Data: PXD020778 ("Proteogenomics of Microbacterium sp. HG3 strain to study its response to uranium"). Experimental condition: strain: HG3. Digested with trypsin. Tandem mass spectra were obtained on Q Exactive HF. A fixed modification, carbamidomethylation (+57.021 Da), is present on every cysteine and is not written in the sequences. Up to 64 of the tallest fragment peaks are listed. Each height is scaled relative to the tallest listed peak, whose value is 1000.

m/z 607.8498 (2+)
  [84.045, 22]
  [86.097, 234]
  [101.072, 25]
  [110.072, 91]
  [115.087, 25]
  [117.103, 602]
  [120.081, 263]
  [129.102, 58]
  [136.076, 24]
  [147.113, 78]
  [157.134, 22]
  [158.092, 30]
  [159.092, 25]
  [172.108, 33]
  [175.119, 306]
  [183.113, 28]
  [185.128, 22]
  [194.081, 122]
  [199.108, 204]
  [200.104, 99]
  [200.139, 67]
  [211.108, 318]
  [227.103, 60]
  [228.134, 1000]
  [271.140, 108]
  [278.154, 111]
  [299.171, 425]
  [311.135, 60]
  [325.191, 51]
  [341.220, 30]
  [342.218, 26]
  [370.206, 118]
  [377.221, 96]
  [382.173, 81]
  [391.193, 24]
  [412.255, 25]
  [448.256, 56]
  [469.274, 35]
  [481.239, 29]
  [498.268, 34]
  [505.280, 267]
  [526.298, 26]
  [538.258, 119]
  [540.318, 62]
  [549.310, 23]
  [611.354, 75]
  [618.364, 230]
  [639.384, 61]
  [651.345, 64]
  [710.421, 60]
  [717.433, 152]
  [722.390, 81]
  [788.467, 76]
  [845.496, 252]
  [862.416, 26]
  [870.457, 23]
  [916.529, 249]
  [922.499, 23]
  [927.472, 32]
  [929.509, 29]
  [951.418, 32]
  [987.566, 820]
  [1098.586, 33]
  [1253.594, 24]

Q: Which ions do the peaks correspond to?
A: {"y(1)": 147.11, "y(2)": 278.15, "y(3)": 377.22, "y(4)": 448.26, "y(5)": 505.28, "y(6)": 618.36, "y(7)": 717.43, "y(8)": 788.47, "y(9)": 845.50, "y(10)": 916.53, "y(11)": 987.57, "b(2)": 228.13, "b(3)": 299.17, "b(4)": 370.21, "b(6)": 498.27, "b(8)": 710.42, "y(1)-H2O": 129.10, "b(2)-NH3": 211.11, "b(6)-NH3": 481.24, "a(2)": 200.14, "internal QA-CO": 172.11, "internal QA": 200.10, "internal QAA": 271.14, "internal GAVI": 341.22, "imm Q-NH3": 84.05, "imm L/I": 86.10, "imm Q": 101.07}

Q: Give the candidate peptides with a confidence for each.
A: VQAAGAVIGAVMK - 0.99

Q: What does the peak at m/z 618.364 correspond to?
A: m/z 618.364 corresponds to y(6), i.e. the last 6 residues (IGAVMK), charge 1+.

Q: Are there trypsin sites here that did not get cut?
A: No, none.

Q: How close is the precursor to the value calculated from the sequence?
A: The calculated m/z equals 607.8499; accordingly, the error equals -0.2 ppm.